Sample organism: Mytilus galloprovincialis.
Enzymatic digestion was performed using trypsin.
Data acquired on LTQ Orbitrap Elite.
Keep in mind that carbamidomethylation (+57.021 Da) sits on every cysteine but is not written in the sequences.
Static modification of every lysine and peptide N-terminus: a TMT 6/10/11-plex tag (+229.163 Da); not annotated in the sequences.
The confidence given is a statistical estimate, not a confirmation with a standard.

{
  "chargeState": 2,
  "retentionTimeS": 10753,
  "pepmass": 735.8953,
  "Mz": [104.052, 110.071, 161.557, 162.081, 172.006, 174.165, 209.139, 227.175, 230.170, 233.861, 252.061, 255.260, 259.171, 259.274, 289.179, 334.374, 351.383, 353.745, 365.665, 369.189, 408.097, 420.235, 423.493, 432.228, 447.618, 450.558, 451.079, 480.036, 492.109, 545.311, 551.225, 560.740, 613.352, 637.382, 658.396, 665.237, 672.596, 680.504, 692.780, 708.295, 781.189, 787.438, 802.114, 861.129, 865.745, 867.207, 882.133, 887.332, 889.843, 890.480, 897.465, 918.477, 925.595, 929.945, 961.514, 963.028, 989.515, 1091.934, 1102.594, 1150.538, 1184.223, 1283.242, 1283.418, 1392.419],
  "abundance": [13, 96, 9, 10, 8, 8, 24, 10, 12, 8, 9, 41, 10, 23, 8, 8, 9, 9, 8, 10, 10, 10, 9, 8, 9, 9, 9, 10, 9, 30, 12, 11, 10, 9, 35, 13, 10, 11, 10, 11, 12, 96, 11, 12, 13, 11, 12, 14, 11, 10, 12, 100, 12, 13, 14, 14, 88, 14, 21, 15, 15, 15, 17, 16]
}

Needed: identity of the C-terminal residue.
Asparagine, symbol N.

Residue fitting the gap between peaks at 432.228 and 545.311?
Delta = 113.083; match: leucine or isoleucine (L/I) (residue mass 113.084).

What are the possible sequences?
DSILEMALHVN [99%]

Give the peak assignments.
369.189 y3
432.228 b2
545.311 b3
658.396 b4
787.438 b5
918.477 b6
989.515 b7
1102.594 b8
890.480 a6
961.514 a7
227.175 internal IL
104.052 M immonium
110.071 H immonium
230.170 cleaved tag

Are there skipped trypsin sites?
No site was missed.

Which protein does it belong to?
C1q domain-containing protein (MGAL_10B028338, A0A8B6BQU4), residues 165 to 175; number of other genes with the same peptide: 3.

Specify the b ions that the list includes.
b2, b3, b4, b5, b6, b7 and b8.